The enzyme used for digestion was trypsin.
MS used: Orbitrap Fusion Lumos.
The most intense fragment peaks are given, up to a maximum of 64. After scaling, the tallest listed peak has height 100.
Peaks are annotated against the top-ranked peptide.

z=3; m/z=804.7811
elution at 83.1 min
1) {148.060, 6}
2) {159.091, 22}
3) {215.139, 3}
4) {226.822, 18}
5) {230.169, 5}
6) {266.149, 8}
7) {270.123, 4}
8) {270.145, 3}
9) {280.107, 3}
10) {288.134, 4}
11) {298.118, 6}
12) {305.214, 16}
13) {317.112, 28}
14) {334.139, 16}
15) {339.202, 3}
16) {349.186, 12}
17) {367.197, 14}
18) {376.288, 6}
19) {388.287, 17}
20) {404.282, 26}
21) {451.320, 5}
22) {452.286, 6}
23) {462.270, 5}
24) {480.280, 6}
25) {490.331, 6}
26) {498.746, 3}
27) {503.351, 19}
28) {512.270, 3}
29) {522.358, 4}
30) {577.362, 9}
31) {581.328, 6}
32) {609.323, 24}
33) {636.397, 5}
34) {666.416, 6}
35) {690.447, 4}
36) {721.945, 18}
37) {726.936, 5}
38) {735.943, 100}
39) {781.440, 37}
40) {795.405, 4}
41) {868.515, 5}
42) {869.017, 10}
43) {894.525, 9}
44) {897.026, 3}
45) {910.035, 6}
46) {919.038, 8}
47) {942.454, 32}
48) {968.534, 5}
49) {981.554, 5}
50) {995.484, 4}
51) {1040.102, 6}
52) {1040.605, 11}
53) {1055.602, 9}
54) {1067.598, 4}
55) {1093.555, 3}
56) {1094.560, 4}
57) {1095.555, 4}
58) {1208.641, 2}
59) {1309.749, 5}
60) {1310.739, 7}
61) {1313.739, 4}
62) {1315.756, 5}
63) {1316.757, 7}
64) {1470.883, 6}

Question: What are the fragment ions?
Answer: b8++ 735.943; b4 781.440; y8 942.454; b1 404.282; internal PPATIE 609.323; immonium W 159.091; b2 503.351; cleaved tag 305.214; y2 334.139; internal PPAT 367.197; b14++ isotope 1040.605; b11++ isotope 869.017; internal SGK(+304.21) 577.362; b5 894.525; b12++ 919.038; internal PPA 266.149; internal PPATI 480.280; a1 376.288; b3 666.416; y1 148.060; b12-H2O++ 910.035; b14++ 1040.102; b8 1470.883; internal GK(+304.21) 490.331; b11++ 868.515; b6 981.554; b8-H2O++ 726.936; internal ISGK(+304.21) 690.447; internal PAT 270.145; internal PATIE 512.270; internal TI 215.139

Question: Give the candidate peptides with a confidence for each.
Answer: (+304.21)-VVYDISGK(+304.21)PPATIEWE [confident]

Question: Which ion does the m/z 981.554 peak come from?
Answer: Ion: b6. m/z: 981.554. Corresponds to the first 6 residues (VVYDIS), charge 1+.

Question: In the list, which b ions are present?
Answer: b1, b2, b3, b4, b5, b6, b8, b11, b12 and b14.